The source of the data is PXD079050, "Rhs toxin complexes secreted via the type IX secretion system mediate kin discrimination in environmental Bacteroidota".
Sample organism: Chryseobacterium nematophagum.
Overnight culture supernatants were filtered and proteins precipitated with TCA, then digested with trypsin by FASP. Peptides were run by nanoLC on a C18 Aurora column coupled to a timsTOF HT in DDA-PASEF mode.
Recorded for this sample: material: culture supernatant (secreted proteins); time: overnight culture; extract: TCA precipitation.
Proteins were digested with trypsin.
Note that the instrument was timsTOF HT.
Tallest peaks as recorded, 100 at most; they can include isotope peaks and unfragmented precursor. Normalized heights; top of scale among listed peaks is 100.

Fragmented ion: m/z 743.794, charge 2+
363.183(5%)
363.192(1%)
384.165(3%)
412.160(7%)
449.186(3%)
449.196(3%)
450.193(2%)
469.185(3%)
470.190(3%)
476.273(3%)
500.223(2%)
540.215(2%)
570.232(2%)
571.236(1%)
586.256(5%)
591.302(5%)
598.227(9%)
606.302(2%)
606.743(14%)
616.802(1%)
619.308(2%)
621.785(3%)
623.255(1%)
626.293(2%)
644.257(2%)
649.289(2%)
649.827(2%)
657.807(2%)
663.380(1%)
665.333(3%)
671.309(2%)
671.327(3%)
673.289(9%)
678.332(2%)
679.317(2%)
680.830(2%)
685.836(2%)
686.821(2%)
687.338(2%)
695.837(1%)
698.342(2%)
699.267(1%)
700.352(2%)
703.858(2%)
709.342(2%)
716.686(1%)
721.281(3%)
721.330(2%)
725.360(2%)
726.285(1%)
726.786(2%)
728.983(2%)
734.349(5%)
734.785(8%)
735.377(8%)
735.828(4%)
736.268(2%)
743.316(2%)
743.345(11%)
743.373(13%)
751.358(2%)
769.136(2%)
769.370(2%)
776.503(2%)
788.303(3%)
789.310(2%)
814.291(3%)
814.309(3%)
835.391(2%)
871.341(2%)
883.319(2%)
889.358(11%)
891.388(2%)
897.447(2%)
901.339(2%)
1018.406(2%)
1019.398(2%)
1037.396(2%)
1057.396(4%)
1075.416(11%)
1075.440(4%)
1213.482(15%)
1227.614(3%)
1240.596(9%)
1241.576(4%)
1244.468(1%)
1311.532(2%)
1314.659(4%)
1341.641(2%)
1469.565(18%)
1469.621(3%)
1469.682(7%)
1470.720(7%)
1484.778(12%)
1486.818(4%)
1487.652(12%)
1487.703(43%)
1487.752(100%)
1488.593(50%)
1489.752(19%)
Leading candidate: (pyro)-QYHGETDSHC(cam)NR (confidence 99%)
PTMs: cyclisation to pyroglutamate on the N-terminus and carbamidomethylation on C10; Molecular formula: C59H83N21O23S; Bonds covered: 8 of 11; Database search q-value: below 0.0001; Protein match: Triosephosphate isomerase (tpiA, A0A3M7L7U7); Position in protein: 101-112; Species: Chryseobacterium nematophagum; Observed mass: 1485.573 Da; Order taken from the database: Q1-Y2, C10-R12
Matched peaks: 384.165: a3 | 412.160: b3 | 449.196: y3 | 469.185: b4 | 570.232: a5 | 571.236: a5 M+1 | 586.256: y4 | 598.227: b5 | 606.743: y10 2+ | 673.289: y5 | 699.267: b6 | 734.785: precursor-H2O 2+ | 788.303: y6 | 789.310: y6 M+1 | 814.309: b7 | 871.341: y7-H2O | 883.319: b8-H2O | 889.358: y7 | 901.339: b8 | 1018.406: y8 | 1057.396: y9-H2O | 1075.416: y9